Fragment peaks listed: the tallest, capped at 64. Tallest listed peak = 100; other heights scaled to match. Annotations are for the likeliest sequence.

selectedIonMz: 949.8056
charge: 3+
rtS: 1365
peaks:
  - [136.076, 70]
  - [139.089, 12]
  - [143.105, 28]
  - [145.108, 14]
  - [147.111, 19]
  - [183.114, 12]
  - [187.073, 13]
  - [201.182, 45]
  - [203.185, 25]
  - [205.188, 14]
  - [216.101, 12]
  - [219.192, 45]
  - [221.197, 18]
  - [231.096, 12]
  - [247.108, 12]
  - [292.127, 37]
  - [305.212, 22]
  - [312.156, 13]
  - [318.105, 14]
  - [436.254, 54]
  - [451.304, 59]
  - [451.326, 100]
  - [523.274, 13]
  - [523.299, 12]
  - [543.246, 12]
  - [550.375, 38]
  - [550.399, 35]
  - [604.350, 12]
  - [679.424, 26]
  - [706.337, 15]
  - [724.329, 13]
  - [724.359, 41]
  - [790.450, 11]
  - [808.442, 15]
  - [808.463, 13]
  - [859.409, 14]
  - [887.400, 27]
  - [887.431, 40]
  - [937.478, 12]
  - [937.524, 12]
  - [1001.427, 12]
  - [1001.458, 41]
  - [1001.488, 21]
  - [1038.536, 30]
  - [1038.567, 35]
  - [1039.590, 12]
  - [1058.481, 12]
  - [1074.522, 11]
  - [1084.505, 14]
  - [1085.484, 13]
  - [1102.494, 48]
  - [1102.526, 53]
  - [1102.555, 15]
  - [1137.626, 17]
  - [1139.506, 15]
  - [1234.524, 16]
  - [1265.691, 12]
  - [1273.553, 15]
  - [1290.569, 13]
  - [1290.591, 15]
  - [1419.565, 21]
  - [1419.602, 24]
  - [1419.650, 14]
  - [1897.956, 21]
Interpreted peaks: 451.326 is y1; 679.424 is y3; 808.463 is y4; 937.524 is y5; 1038.567 is y6; 1137.626 is y7; 1265.691 is y8; 436.254 is b1; 724.359 is b4; 887.431 is b5; 1001.458 is b6; 1102.526 is b7; 1290.569 is b9; 1419.602 is b10; 790.450 is y4-H2O; 706.337 is b4-H2O; 1084.505 is b7-H2O; 1085.484 is b7-NH3; 1273.553 is b9-NH3; 1074.522 is a7; 187.073 is internal GE; 231.096 is internal TE; 292.127 is internal YQ; 136.076 is Y immonium; 305.212 is cleaved tag
Possible sequences:
- [iTRAQ8plex]-MSSNYNTMGEYQVTEEEVK[iTRAQ8plex], probability 0.99
Modifications: an iTRAQ 8-plex tag on the N-terminus and an iTRAQ 8-plex tag on K19; Chemical formula: C107[13C]14H191N29[15N]2O43S2; Calculated monoisotopic mass: 2846.3564 Da; Precursor mass error: +13.5 ppm; Measured neutral mass: 2846.395 Da; Order not shown by the fragments: S2-N4, M8-G9, E17-V18

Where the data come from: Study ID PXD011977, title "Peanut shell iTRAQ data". Species sampled: Arachis hypogaea. Sample details: run type: fraction series; material: shell; extract: high-pH reversed-phase peptide fraction; itraq channels: mixed treatment conditions. Digestion of the proteins employed trypsin. Which instrument? TripleTOF 5600.